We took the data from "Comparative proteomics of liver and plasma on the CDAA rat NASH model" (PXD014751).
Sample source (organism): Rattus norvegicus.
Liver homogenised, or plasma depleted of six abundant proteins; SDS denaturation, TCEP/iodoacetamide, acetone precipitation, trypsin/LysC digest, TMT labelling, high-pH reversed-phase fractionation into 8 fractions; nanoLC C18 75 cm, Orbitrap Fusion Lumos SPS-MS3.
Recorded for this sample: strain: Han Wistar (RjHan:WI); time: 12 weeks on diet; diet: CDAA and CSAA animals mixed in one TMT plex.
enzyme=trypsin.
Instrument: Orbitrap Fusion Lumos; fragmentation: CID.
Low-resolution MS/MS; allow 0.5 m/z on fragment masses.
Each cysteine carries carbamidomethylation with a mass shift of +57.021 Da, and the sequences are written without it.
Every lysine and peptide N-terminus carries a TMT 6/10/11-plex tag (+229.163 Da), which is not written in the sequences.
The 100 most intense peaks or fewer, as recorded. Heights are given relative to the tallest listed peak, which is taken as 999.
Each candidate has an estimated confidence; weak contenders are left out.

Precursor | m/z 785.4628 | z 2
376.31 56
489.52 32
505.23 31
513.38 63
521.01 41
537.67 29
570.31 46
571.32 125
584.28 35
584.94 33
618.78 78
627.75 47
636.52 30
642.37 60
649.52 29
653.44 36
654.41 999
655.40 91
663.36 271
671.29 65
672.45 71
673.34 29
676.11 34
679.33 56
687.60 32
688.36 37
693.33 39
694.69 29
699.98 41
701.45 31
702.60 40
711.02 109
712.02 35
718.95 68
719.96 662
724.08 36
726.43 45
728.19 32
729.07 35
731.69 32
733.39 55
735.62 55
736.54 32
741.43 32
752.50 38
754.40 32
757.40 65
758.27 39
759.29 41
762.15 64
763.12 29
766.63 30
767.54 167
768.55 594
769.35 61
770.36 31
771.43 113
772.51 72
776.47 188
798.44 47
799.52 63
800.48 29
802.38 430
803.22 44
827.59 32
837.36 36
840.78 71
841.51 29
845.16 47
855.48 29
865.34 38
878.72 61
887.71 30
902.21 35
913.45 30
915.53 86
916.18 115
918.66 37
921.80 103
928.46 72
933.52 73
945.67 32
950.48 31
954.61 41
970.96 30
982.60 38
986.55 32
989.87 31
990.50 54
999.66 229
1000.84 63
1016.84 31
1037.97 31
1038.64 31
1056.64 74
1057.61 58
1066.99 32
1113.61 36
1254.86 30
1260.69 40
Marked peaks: 513.38 -> b3, 571.32 -> y6, 642.37 -> y7, 655.40 -> b5, 768.55 -> b6, 769.35 -> b6 isotope, 776.47 -> precursor-H2O^2+, 802.38 -> y8, 803.22 -> y8 isotope, 915.53 -> y9, 928.46 -> b7, 986.55 -> y10, 999.66 -> b8, 1000.84 -> b8 isotope, 1038.64 -> b9-H2O, 1056.64 -> b9
Likeliest peptide: GLIAAICAGPTALL
Est. probability: 0.99
PTMs: only the fixed ones
Elemental formula: C68[13C]4H125N16[15N]O19S
Calculated monoisotopic mass: 1568.9163 Da
Precursor error: -3.3 ppm
Protein: Parkinson disease protein 7 homolog (Park7, O88767)
Location: 100-113
Precursor neutral mass: 1568.911 Da
Specificity: one end was not made by the enzyme
Order not shown by the fragments: G1-I3, P10-L14